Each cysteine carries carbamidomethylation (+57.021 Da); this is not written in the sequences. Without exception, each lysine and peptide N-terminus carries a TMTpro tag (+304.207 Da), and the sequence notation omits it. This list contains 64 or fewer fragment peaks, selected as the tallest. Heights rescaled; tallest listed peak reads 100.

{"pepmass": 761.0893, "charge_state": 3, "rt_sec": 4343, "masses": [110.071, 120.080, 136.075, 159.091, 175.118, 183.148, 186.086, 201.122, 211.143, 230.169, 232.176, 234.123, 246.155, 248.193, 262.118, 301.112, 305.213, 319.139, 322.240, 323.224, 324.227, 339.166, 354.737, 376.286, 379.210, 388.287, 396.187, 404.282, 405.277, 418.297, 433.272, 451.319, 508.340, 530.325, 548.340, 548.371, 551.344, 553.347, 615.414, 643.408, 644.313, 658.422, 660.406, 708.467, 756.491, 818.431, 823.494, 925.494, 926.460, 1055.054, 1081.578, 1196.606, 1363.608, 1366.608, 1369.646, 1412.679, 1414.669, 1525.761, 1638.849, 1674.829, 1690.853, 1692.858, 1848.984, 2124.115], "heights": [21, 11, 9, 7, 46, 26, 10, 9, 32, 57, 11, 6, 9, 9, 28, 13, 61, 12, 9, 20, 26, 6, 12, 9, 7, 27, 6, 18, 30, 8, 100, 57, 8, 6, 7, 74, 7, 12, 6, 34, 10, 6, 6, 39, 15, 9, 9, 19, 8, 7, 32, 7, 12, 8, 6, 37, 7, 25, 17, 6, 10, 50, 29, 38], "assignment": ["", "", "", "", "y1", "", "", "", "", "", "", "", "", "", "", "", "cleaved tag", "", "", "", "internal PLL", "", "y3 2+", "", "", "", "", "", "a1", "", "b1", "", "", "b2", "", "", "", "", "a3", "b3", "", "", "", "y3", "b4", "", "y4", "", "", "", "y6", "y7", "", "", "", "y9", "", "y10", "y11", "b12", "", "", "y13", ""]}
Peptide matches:
1. QPLLLSEDEEDTKR (confidence 99%)
Modifications: only the fixed ones
Formula: C86[13C]14H167N21[15N]4O34
Precursor error: +0.1 ppm
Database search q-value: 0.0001
Neutral mass: 2280.246 Da

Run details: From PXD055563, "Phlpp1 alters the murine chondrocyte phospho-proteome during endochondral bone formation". Species: Mus musculus. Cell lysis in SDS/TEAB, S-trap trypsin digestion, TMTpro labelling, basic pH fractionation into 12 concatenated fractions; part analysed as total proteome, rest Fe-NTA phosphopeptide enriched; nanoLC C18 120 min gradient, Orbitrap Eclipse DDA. Recorded for this sample: material: chondrocytes; extract: total protein (unenriched); fraction: 11. Proteins were digested with trypsin.